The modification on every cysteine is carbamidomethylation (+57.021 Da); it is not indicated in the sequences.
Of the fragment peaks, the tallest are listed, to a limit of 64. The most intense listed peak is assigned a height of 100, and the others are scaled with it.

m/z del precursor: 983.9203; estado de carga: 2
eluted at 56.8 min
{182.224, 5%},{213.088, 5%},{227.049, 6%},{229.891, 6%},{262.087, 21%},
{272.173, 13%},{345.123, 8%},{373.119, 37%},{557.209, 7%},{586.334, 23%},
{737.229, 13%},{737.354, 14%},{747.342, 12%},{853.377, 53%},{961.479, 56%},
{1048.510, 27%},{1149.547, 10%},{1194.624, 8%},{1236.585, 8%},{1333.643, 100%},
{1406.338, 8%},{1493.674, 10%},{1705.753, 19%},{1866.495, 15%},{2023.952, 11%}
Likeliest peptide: TCPDCPSTSPYDLSNPR (confidence 99%)
Modifications: only the fixed ones; Mass error: +3.2 ppm; Cleavages seen: 9 of 16; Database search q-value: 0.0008; Residues the ladder does not order: T1-C2, P3-D4, P10-D12, L13-N15, P16-R17
Identified fragments:
{182.224, 5%} (n/a),{213.088, 5%} (internal PD),{227.049, 6%} (n/a),{229.891, 6%} (n/a),{262.087, 21%} (b2),
{272.173, 13%} (y2),{345.123, 8%} (internal CPS),{373.119, 37%} (internal CPD),{557.209, 7%} (internal PDCPS),{586.334, 23%} (y5),
{737.229, 13%} (n/a),{737.354, 14%} (n/a),{747.342, 12%} (y13(2+)),{853.377, 53%} (y15(2+)),{961.479, 56%} (y8),
{1048.510, 27%} (y9),{1149.547, 10%} (y10),{1194.624, 8%} (n/a),{1236.585, 8%} (y11),{1333.643, 100%} (y12),
{1406.338, 8%} (n/a),{1493.674, 10%} (y13),{1705.753, 19%} (y15),{1866.495, 15%} (n/a),{2023.952, 11%} (n/a)

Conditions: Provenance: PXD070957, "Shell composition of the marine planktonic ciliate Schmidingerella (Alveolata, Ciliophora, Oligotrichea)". Sample details: organism: Schmidingerella; strain: SPMC 176; material: shells; medium: artificial seawater with f/2 medium, fed Heterocapsa triquetra and Isochrysis galbana; extract: proteinase K then trypsin digest. The sample was digested using trypsin. MS instrument: Q Exactive | fragmentation: HCD.